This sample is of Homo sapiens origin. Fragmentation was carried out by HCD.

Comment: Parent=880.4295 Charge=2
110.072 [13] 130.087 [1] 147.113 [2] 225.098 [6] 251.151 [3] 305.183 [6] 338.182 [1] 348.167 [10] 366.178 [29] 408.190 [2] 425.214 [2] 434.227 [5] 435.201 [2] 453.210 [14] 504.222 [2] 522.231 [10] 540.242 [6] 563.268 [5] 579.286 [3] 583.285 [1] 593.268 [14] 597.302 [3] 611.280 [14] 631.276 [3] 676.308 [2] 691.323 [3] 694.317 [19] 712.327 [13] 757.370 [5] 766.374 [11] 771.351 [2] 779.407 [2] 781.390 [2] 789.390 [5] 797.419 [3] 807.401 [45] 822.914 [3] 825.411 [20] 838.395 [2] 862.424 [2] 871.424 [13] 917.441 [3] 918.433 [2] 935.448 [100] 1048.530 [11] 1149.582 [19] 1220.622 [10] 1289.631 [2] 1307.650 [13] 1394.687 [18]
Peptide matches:
- DLHSSATIPFQEEGTK - confident, 99%
Modified residues: none | Elemental formula: C76H118N20O28 | Calculated monoisotopic mass: 1758.8424 Da | Intensity explained: 95% | Bond coverage: 14 of 15 | Protein: Connector enhancer of kinase suppressor of ras 3 (CNKSR3, Q6P9H4) | Protein's organism: Homo sapiens | Measured neutral mass: 1758.844 Da | Order not fixed by the main ion series: G14-T15
Fragment ions:
147.113,y1
305.183,y3
434.227,y4
563.268,y5
691.323,y6
838.395,y7
935.448,y8
1048.530,y9
1149.582,y10
1220.622,y11
1307.650,y12
1394.687,y13
766.374,y14^2+
822.914,y15^2+
366.178,b3
453.210,b4
540.242,b5
611.280,b6
712.327,b7
825.411,b8
130.087,y1-17
917.441,y8-18
1289.631,y12-18
757.370,y14-18^2+
348.167,b3-18
435.201,b4-18
522.231,b5-18
593.268,b6-18
694.317,b7-18
807.401,b8-18
338.182,a3
425.214,a4
583.285,a6
797.419,a8
871.424,parent-18^2+
225.098,internal HS
251.151,internal LH
631.276,internal PFQEE
110.072,H immonium